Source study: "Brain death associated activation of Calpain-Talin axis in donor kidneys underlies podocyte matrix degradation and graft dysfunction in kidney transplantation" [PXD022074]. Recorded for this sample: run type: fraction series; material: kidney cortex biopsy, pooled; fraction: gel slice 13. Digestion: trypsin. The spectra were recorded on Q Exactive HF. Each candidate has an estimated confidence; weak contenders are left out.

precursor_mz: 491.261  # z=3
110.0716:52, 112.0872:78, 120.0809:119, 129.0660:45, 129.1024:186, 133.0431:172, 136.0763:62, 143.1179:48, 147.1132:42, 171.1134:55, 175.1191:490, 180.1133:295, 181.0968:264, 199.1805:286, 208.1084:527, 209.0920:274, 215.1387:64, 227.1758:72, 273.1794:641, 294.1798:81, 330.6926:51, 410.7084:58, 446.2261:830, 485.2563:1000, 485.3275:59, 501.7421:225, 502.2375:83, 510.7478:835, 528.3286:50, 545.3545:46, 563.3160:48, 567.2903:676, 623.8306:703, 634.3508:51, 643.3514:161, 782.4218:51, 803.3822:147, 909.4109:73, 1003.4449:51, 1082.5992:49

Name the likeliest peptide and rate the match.
QPLLEAC(cam)DTLRR (99%)

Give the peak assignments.
175.1191 = y1; 545.3545 = y4; 273.1794 = y4^2+; 330.6926 = y5^2+; 410.7084 = y6^2+; 446.2261 = y7^2+; 510.7478 = y8^2+; 567.2903 = y9^2+; 623.8306 = y10^2+; 528.3286 = y4-NH3; 643.3514 = y5-NH3; 803.3822 = y6-NH3; 501.7421 = y8-H2O^2+; 502.2375 = y8-NH3^2+; 208.1084 = b2-H2O; 209.0920 = b2-NH3; 563.3160 = b5-H2O; 634.3508 = b6-H2O; 909.4109 = b8-H2O; 485.2563 = precursor-H2O^3+; 199.1805 = LL-CO internal; 215.1387 = TL internal; 227.1758 = LL internal; 112.0872 = immonium R-NH3; 133.0431 = immonium C(cam)

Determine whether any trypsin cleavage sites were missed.
The number of missed sites is 1: after R11.

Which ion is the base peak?
What appears at m/z 485.2563 is precursor-H2O^3+, namely the whole peptide after loss of water.